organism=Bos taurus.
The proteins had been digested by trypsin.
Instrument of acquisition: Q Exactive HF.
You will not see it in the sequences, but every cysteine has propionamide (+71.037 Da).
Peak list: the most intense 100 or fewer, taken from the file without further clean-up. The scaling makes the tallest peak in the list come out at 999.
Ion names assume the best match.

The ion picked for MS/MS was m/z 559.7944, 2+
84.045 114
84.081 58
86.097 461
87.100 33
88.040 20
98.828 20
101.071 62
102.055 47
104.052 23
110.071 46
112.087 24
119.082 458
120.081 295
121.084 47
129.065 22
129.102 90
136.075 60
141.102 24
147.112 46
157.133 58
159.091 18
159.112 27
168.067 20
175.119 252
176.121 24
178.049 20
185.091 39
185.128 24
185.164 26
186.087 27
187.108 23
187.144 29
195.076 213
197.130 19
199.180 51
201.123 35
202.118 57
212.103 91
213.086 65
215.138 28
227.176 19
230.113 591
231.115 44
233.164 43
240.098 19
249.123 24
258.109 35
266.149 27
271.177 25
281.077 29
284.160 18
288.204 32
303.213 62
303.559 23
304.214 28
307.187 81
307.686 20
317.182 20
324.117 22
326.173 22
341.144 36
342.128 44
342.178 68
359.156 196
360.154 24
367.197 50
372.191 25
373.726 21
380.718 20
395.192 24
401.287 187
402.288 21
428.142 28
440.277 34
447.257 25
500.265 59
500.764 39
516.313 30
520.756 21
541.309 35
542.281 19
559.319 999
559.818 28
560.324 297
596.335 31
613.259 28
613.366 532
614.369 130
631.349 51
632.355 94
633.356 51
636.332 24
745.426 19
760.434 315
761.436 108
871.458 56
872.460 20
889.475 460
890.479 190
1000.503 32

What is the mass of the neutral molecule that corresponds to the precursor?
Take the m/z, subtract 1.00728, multiply what remains by 2, and you get 1117.574 Da.

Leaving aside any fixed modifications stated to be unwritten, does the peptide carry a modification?
No, there is none to report.

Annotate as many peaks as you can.
230.113 (b2); 613.366 (y5); 86.097 (immonium L/I); 889.475 (y7); 760.434 (y6); 120.081 (immonium F); 175.119 (y1); 359.156 (b3); 890.479 (y7 isotope); 401.287 (y3); 614.369 (y5 isotope); 84.045 (immonium E-H2O); 761.436 (y6 isotope); 212.103 (b2-H2O); 307.187 (y5++); 213.086 (b2-NH3); 101.071 (immonium Q); 500.265 (y8-H2O++); 202.118 (a2); 871.458 (y7-H2O); 199.180 (internal IL-CO); 102.055 (immonium E); 121.084 (immonium F isotope); 231.115 (b2 isotope); 342.128 (b3-NH3); 500.764 (y8-H2O++ isotope); 341.144 (b3-H2O); 258.109 (internal QE); 87.100 (immonium L/I isotope); 1000.503 (y8-NH3); 288.204 (y2); 596.335 (y5-NH3); 516.313 (y4); 271.177 (y2-NH3); 112.087 (immonium R-NH3); 176.121 (y1 isotope); 360.154 (internal FPD); 326.173 (internal PDI); 402.288 (y3 isotope); 380.718 (y6++); 307.686 (y5++ isotope); 872.460 (y7-H2O isotope); 88.040 (immonium D); 227.176 (internal IL); 240.098 (internal QE-H2O)

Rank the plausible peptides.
{"TQEFPDILR": "near certain, 99%"}

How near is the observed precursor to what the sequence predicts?
m/z (calc) = 559.7957; error = -2.3 ppm.

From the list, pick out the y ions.
y1, y2, y3, y4, y5, y6 and y7.

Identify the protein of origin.
Aminopeptidase (ERAP1, A0AAA9S835), residues 840 to 848.

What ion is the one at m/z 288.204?
What appears at m/z 288.204 is y2, namely the last 2 residues (LR), charge 1+.